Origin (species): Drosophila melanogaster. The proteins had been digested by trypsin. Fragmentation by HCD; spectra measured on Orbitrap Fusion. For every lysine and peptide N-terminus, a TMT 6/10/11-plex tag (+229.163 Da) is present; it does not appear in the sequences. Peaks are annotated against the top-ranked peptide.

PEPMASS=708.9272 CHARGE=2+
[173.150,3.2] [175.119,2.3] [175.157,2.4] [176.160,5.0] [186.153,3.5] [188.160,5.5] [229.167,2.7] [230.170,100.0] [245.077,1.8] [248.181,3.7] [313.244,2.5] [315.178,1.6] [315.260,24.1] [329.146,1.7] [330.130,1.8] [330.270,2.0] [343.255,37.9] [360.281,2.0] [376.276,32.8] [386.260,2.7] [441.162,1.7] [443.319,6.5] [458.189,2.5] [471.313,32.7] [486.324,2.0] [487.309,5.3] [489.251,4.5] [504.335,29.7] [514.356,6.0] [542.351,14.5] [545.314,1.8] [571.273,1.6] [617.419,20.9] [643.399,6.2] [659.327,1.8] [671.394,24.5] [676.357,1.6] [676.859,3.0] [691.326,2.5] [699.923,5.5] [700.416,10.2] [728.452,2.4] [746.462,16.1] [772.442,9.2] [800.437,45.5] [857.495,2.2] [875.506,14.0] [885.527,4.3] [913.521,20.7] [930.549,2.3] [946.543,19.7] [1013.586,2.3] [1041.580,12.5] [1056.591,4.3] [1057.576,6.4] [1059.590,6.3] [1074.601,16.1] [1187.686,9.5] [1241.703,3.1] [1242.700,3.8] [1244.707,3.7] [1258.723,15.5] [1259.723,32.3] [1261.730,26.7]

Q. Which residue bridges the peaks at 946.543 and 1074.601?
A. The residue matching the gap of 128.058 is glutamine (Q), residue mass 128.059.

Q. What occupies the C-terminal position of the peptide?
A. Lysine (K).

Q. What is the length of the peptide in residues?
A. The peptide is 8 residues long.

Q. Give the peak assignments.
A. 376.28 [y1], 504.34 [y2], 617.42 [y3], 746.46 [y4], 875.51 [y5], 946.54 [y6], 1074.60 [y7], 343.26 [b1], 471.31 [b2], 542.35 [b3], 671.39 [b4], 800.44 [b5], 913.52 [b6], 1041.58 [b7], 486.32 [y2-H2O], 487.31 [y2-NH3], 728.45 [y4-H2O], 857.50 [y5-H2O], 1056.59 [y7-H2O], 1057.58 [y7-NH3], 315.26 [a1], 443.32 [a2], 514.36 [a3], 643.40 [a4], 772.44 [a5], 885.53 [a6], 1013.59 [a7], 699.92 [precursor-H2O++], 700.42 [precursor-NH3++], 329.15 [internal QAE], 330.13 [internal AEE], 458.19 [internal QAEE], 230.17 [intact tag]

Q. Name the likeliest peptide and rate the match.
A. LQAEEIQK (0.99)